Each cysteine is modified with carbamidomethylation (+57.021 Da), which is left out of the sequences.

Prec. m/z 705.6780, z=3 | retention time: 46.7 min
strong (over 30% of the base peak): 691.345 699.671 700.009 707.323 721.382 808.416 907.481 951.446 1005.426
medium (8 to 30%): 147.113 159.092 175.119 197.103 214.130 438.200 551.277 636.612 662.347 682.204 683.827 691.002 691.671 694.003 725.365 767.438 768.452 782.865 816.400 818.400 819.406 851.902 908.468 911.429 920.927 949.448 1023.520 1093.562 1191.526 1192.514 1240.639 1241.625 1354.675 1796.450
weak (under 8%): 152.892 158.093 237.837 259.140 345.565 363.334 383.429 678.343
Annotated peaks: y(8) (808.416) | p-17^3+ (700.009) | y(9) (907.481) | b(9)-17 (1005.426) | y(17)^2+ (951.446) | y(7) (721.382) | p-18^3+ (699.671) | y(1) (175.119) | y(10) (1093.562) | imm W (159.092) | y(11) (1240.639) | y(5) (551.277) | y(12) (1354.675) | b(2)-17 (197.103) | b(14)^2+ (782.865) | b(2) (214.130) | b(17)-18^2+ (911.429) | b(8)^2+ (438.200) | y(2)-17 (259.140) | y(1)-17 (158.093)
Peptide call: GRSSCGRNFWVSGLSSTTR
Confidence in the match: very high
Modified residues: only the fixed ones; Precursor error: +2.2 ppm; Cleavages seen: 9 of 18; Precursor neutral mass: 2114.012 Da; Order not shown by the fragments: G1-R2, S3-R7, G13-L14, S15-T18

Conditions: organism=Homo sapiens. Sample details: strain: U2OS; treatment: hydroxyurea; time: 2 h; extract: His10-SUMO-2 conjugate purification (denaturing). Proteolysis was carried out with trypsin. Fragmentation by HCD.